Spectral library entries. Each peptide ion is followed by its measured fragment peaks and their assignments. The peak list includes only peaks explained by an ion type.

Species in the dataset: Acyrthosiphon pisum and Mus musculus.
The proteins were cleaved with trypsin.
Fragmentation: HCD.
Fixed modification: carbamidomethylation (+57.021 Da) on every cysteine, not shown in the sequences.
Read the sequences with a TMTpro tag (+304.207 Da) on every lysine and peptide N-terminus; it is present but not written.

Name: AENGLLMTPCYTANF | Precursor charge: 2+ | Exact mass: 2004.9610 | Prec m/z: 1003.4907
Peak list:
120.081 29.9% = immonium F
136.076 50.3% = immonium Y
305.215 36.2% = whole tag
376.252 14.9% = b(1)
421.155 16.7% = PCY internal
522.202 11.3% = TPCY internal
619.337 12.6% = b(3)
676.359 38.5% = b(4)
761.447 29.0% = a(5)
789.442 100.0% = b(5)
902.527 95.8% = b(6)
1033.568 58.7% = b(7)
1116.607 17.3% = b(8)-H2O
1134.616 42.5% = b(8)
//
How sure: 99%

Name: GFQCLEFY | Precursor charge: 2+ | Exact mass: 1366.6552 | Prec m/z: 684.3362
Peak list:
120.081 100.0% = immonium F
136.076 10.7% = immonium Y
182.081 14.8% = y(1)
215.139 2.0% = LE-CO internal
243.134 4.8% = LE internal
246.127 6.2% = CL-CO internal
249.123 6.1% = EF-CO internal
259.108 1.2% = EF-H2O internal
274.122 3.1% = CL internal
277.119 1.3% = EF internal
305.214 3.8% = whole tag
329.150 13.5% = y(2)
362.236 12.5% = b(1)
403.165 3.5% = CLE internal
481.310 5.1% = a(2)
509.304 32.2% = b(2)
609.368 6.7% = a(3)
637.363 52.9% = b(3)
769.398 17.8% = a(4)
780.366 3.3% = b(4)-NH3
797.393 55.6% = b(4)
882.483 7.4% = a(5)
910.478 14.6% = b(5)
1011.526 5.7% = a(6)
1039.520 20.3% = b(6)
//
How sure: 99%